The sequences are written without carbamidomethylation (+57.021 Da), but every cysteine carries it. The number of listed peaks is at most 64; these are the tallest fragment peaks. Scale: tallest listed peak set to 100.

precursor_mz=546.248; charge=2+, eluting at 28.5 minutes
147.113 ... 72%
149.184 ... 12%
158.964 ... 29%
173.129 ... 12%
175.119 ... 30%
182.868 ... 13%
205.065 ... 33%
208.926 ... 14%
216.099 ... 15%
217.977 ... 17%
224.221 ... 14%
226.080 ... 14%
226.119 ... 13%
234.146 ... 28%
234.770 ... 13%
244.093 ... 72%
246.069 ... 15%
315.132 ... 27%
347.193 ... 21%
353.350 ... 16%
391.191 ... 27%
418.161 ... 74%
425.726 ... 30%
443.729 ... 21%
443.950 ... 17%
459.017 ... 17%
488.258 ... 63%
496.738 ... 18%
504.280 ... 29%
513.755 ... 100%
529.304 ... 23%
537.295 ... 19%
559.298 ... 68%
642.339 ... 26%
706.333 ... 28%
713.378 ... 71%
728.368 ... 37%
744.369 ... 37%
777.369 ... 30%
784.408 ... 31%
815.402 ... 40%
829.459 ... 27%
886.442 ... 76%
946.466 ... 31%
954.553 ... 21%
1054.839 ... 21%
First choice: NEAAM[Oxidation]AGGGAAR 99%
Formula: C41H70N16O17S; Cleavages seen: 6 of 11
Peak assignments:
147.113 ... 72% "unknown"
149.184 ... 12% "unknown"
158.964 ... 29% "unknown"
173.129 ... 12% "unknown"
175.119 ... 30% "y1"
182.868 ... 13% "unknown"
205.065 ... 33% "unknown"
208.926 ... 14% "unknown"
216.099 ... 15% "a2"
217.977 ... 17% "unknown"
224.221 ... 14% "unknown"
226.080 ... 14% "b2-H2O"
226.119 ... 13% "unknown"
234.146 ... 28% "unknown"
234.770 ... 13% "unknown"
244.093 ... 72% "b2"
246.069 ... 15% "unknown"
315.132 ... 27% "b3"
347.193 ... 21% "unknown"
353.350 ... 16% "unknown"
391.191 ... 27% "unknown"
418.161 ... 74% "unknown"
425.726 ... 30% "unknown"
443.729 ... 21% "unknown"
443.950 ... 17% "unknown"
459.017 ... 17% "unknown"
488.258 ... 63% "y6"
496.738 ... 18% "unknown"
504.280 ... 29% "unknown"
513.755 ... 100% "unknown"
529.304 ... 23% "unknown"
537.295 ... 19% "unknown"
559.298 ... 68% "y7"
642.339 ... 26% "unknown"
706.333 ... 28% "y8"
713.378 ... 71% "unknown"
728.368 ... 37% "unknown"
744.369 ... 37% "unknown"
777.369 ... 30% "y9"
784.408 ... 31% "y10-CH4SO"
815.402 ... 40% "unknown"
829.459 ... 27% "unknown"
886.442 ... 76% "unknown"
946.466 ... 31% "unknown"
954.553 ... 21% "unknown"
1054.839 ... 21% "unknown"

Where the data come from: Experimental condition: organism: Bdellovibrio bacteriovorus; material: cells; extract: whole cell extract; method: Q Exactive, HCD, 120 min gradient. Enzyme used for proteolysis: trypsin. Fragmented using HCD.